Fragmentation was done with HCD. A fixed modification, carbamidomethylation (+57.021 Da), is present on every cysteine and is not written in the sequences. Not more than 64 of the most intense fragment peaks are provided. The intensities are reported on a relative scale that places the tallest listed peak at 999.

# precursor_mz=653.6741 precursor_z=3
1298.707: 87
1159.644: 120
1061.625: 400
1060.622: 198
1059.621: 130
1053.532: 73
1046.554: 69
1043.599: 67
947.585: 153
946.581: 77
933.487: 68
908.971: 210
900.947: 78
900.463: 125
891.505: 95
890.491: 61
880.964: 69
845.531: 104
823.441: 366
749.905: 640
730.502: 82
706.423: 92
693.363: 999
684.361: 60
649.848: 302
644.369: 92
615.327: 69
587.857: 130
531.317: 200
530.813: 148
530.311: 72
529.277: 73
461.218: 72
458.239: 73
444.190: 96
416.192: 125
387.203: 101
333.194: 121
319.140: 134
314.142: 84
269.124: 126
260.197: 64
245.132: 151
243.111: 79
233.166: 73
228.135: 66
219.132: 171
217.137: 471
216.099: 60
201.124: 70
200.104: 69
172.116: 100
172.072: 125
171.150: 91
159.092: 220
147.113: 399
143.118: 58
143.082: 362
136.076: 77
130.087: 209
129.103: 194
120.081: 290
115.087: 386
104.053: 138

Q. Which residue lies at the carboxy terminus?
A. Lysine, symbol K.

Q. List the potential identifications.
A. AAGNFISPTERLSPNAWK (0.99)

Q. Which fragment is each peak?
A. 147.113 -> y1; 333.194 -> y2; 615.327 -> y5; 649.848 -> y11^2; 693.363 -> y12^2; 749.905 -> y13^2; 823.441 -> y14^2; 908.971 -> y16^2; 143.082 -> b2; 200.104 -> b3; 314.142 -> b4; 461.218 -> b5; 129.103 -> y1-H2O; 130.087 -> y1-NH3; 387.203 -> y3-NH3; 684.361 -> y12-H2O^2; 900.463 -> y16-NH3^2; 444.190 -> b5-NH3; 115.087 -> a2; 172.072 -> int. GN; 201.124 -> int. IS; 243.111 -> int. AGN; 319.140 -> int. GNF; 120.081 -> immonium F; 159.092 -> immonium W

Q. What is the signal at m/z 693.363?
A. The peak at m/z 693.363 is the ion y12^2, which here means the last 12 residues (SPTERLSPNAWK), charge 2+.

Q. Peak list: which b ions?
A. b2, b3, b4 and b5.